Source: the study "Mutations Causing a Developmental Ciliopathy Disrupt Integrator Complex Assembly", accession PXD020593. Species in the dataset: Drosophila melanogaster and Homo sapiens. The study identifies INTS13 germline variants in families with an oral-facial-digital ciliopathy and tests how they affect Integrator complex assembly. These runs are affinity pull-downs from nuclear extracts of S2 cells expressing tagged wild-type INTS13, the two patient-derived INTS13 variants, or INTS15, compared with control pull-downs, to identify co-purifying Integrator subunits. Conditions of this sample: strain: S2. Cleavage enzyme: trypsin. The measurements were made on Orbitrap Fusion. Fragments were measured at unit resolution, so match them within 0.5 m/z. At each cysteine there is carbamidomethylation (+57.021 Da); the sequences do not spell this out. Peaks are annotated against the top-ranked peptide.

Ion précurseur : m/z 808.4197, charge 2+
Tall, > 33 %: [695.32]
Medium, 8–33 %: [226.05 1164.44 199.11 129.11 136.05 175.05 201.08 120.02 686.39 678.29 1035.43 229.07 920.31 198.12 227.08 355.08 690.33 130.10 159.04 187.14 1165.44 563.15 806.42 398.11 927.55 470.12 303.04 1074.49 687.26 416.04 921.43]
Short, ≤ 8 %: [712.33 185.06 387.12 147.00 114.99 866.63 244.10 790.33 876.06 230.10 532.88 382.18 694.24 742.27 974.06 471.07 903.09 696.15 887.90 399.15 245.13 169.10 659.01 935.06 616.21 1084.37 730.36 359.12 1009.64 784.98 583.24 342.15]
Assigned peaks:
- 175.05: y1+
- 416.04: y3+
- 678.29: y5+
- 920.31: y7+
- 1164.44: y9+
- 695.32: y11++
- 227.08: b2+
- 398.11: y3-H2O+
- 790.33: y6-NH3+
- 686.39: y11-H2O++
- 199.11: a2+
- 563.15: y4+ or b5-H2O+
- 1035.43: y8+ or b9-H2O+
- 120.02: imm(F)
- 921.43: y7+ isotope
- 1165.44: y9+ isotope
Candidate peptides:
1. LIPQEDLEDFQIR 0.99
Molecular formula: C72H114N18O24
Calculated monoisotopic mass: 1614.8253 Da
Precursor mass error: -0.3 ppm
Intensity explained: 42%
Cleavages seen: 6 of 12
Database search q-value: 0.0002
Taxon: Drosophila melanogaster